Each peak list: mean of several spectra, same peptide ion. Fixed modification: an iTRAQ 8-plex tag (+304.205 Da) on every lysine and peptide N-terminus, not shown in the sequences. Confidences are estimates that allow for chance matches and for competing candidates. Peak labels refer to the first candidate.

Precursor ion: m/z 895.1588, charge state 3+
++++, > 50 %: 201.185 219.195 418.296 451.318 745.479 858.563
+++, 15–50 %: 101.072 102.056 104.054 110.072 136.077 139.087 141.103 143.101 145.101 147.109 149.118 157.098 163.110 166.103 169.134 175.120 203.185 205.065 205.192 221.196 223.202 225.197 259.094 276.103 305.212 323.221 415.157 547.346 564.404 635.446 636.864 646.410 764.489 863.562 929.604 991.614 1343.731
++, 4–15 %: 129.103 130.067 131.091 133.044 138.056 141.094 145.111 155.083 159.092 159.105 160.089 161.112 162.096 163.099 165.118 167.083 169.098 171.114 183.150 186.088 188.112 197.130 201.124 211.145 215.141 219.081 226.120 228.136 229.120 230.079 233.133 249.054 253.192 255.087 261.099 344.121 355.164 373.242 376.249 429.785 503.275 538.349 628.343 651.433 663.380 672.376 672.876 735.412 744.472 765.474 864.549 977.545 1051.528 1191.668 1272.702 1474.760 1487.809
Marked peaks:
451.32,y1 +K
564.40,y2 +L
635.45,y3 +A
764.49,y4 +E
863.56,y5 +V
991.61,y7 +GA
418.30,b1 +I
547.35,b2 +E
646.41,b3 +V
745.48,b4 +V
858.56,b5 +I
929.60,b6 +A
1272.70,b9 +NND
1343.73,b10 +A
1474.76,b11 +M
1191.67,y9-H2O
228.14,GAV internal
276.10,AM[Oxidation]G internal
344.12,NND internal
415.16,ANND internal
102.06,imm(E)
104.05,imm(M)
305.21,cleaved tag
Call: IEVVIANNDAMAM[Oxidation]GAVEALK - 0.80 or IEVVIANNDAM[Oxidation]AMGAVEALK - 0.15
The peaks do not settle the modification site.
From protein: D-galactose/methyl-galactoside binding periplasmic protein MglB (mglB, P0AEE5)
Protein positions: 227-246
Protein's organism: Escherichia coli

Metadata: organism=Escherichia coli. These are HCD spectra.